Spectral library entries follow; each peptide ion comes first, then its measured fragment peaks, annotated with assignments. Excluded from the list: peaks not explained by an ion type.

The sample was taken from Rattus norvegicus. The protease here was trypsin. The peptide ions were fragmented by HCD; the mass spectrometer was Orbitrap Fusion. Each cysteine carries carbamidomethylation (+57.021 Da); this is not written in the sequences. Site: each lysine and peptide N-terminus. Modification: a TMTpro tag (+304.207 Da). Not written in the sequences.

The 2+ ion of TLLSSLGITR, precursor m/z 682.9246
mz = 976.600, h = 50, ion = b7
mz = 959.588, h = 37, ion = y9
mz = 901.568, h = 9, ion = b6-H2O
mz = 846.503, h = 27, ion = y8
mz = 806.493, h = 31, ion = b5
mz = 788.484, h = 32, ion = b5-H2O
mz = 733.420, h = 38, ion = y7
mz = 719.462, h = 25, ion = b4
mz = 701.452, h = 12, ion = b4-H2O
mz = 673.921, h = 19, ion = precursor-H2O^2
mz = 646.388, h = 14, ion = y6
mz = 632.430, h = 42, ion = b3
mz = 559.357, h = 20, ion = y5
mz = 519.346, h = 58, ion = b2
mz = 501.336, h = 13, ion = b2-H2O
mz = 491.351, h = 10, ion = a2
mz = 446.272, h = 21, ion = y4
mz = 429.246, h = 14, ion = y4-NH3
mz = 406.262, h = 51, ion = b1
mz = 378.267, h = 11, ion = a1
mz = 345.177, h = 12, ion = int. SSLG
mz = 305.214, h = 36, ion = whole tag
mz = 276.167, h = 16, ion = y2
mz = 272.160, h = 12, ion = int. GIT
mz = 259.140, h = 40, ion = y2-NH3
mz = 258.145, h = 8, ion = int. SLG
mz = 175.119, h = 100, ion = y1
mz = 158.092, h = 24, ion = y1-NH3
mz = 157.108, h = 9, ion = y1-H2O
ID confidence: 99%

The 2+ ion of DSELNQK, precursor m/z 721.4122
mz = 1022.572, h = 21, ion = y6
mz = 991.502, h = 29, ion = b6
mz = 935.546, h = 6, ion = y5
mz = 863.445, h = 45, ion = b5
mz = 835.443, h = 12, ion = a5
mz = 806.506, h = 31, ion = y4
mz = 749.401, h = 43, ion = b4
mz = 712.895, h = 10, ion = precursor-NH3^2
mz = 693.422, h = 50, ion = y3
mz = 676.391, h = 9, ion = y3-NH3
mz = 636.316, h = 94, ion = b3
mz = 618.304, h = 6, ion = b3-H2O
mz = 608.322, h = 24, ion = a3
mz = 579.379, h = 36, ion = y2
mz = 562.352, h = 22, ion = y2-NH3
mz = 507.274, h = 32, ion = b2
mz = 479.277, h = 13, ion = a2
mz = 468.276, h = 9, ion = y5^2
mz = 451.320, h = 90, ion = y1
mz = 420.242, h = 100, ion = b1
mz = 305.215, h = 53, ion = whole tag
ID confidence: 99%

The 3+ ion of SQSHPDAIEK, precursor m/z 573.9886
mz = 976.563, h = 12, ion = y6
mz = 879.512, h = 8, ion = y5
mz = 764.482, h = 15, ion = y4
mz = 744.397, h = 13, ion = b4
mz = 726.384, h = 8, ion = b4-H2O
mz = 716.401, h = 17, ion = a4
mz = 693.447, h = 17, ion = y3
mz = 607.338, h = 53, ion = b3
mz = 589.327, h = 21, ion = b3-H2O
mz = 580.363, h = 45, ion = y2
mz = 579.342, h = 18, ion = a3
mz = 562.352, h = 11, ion = y2-H2O
mz = 520.305, h = 34, ion = b2
mz = 514.260, h = 11, ion = b7^2
mz = 492.311, h = 8, ion = a2
mz = 478.742, h = 33, ion = b6^2
mz = 451.320, h = 100, ion = y1
mz = 392.247, h = 24, ion = b1
mz = 372.702, h = 10, ion = b4^2
mz = 363.697, h = 6, ion = b4-H2O^2
mz = 305.215, h = 35, ion = whole tag
mz = 284.124, h = 57, ion = int. PDA
mz = 235.119, h = 6, ion = int. HP
mz = 213.087, h = 51, ion = int. PD
mz = 185.092, h = 16, ion = int. PD-CO
ID confidence: 99%

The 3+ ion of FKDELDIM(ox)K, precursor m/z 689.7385
mz = 1356.764, h = 15, ion = b6
mz = 1004.595, h = 13, ion = y6-CH4SO
mz = 999.613, h = 10, ion = b3
mz = 921.544, h = 7, ion = y5-H2O
mz = 875.554, h = 8, ion = y5-CH4SO
mz = 762.468, h = 23, ion = y4-CH4SO
mz = 735.433, h = 7, ion = b7^2
mz = 711.444, h = 6, ion = y3
mz = 678.887, h = 66, ion = b6^2
mz = 668.739, h = 17, ion = precursor-CH4SO^3+i
mz = 668.405, h = 10, ion = precursor-CH4SO^3
mz = 647.442, h = 48, ion = y3-CH4SO
mz = 621.374, h = 8, ion = b5^2
mz = 598.357, h = 10, ion = y2
mz = 564.831, h = 22, ion = b4^2
mz = 534.358, h = 58, ion = y2-CH4SO
mz = 500.310, h = 39, ion = b3^2
mz = 452.283, h = 31, ion = b1
mz = 451.320, h = 100, ion = y1
mz = 424.288, h = 20, ion = a1
mz = 305.214, h = 54, ion = whole tag
mz = 120.081, h = 28, ion = imm(F)
ID confidence: 99%

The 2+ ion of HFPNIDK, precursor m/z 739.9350
mz = 1037.596, h = 12, ion = y6
mz = 1028.549, h = 6, ion = b6
mz = 913.519, h = 2, ion = b5
mz = 890.527, h = 42, ion = y5
mz = 885.525, h = 3, ion = a5
mz = 872.515, h = 2, ion = y5-H2O
mz = 800.438, h = 7, ion = b4
mz = 793.475, h = 6, ion = y4
mz = 776.448, h = 3, ion = y4-NH3
mz = 679.431, h = 9, ion = y3
mz = 589.342, h = 43, ion = b2
mz = 566.347, h = 18, ion = y2
mz = 561.347, h = 29, ion = a2
mz = 451.320, h = 54, ion = y1
mz = 442.273, h = 100, ion = b1
mz = 440.214, h = 6, ion = int. PNID
mz = 414.279, h = 57, ion = a1
mz = 359.171, h = 2, ion = int. FPN
mz = 325.187, h = 3, ion = int. PNI
mz = 305.215, h = 28, ion = whole tag
mz = 212.103, h = 8, ion = int. PN
mz = 120.081, h = 2, ion = imm(F)
ID confidence: 99%

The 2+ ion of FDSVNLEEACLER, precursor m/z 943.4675
mz = 1319.626, h = 52, ion = y11
mz = 1302.612, h = 11, ion = y11-NH3
mz = 1134.528, h = 21, ion = y9+i
mz = 1133.524, h = 15, ion = y9
mz = 1019.481, h = 9, ion = y8
mz = 867.453, h = 36, ion = b5
mz = 777.356, h = 34, ion = y6
mz = 759.344, h = 8, ion = y6-H2O
mz = 753.409, h = 23, ion = b4
mz = 725.416, h = 9, ion = a4
mz = 654.342, h = 32, ion = b3
mz = 648.314, h = 71, ion = y5
mz = 636.331, h = 13, ion = b3-H2O
mz = 567.310, h = 83, ion = b2
mz = 452.283, h = 39, ion = b1
mz = 424.288, h = 32, ion = a1
mz = 417.245, h = 12, ion = y3
mz = 400.218, h = 10, ion = y3-NH3
mz = 305.214, h = 62, ion = whole tag
mz = 304.162, h = 11, ion = y2
mz = 175.119, h = 100, ion = y1
mz = 158.093, h = 14, ion = y1-NH3
mz = 120.081, h = 12, ion = imm(F)
ID confidence: 99%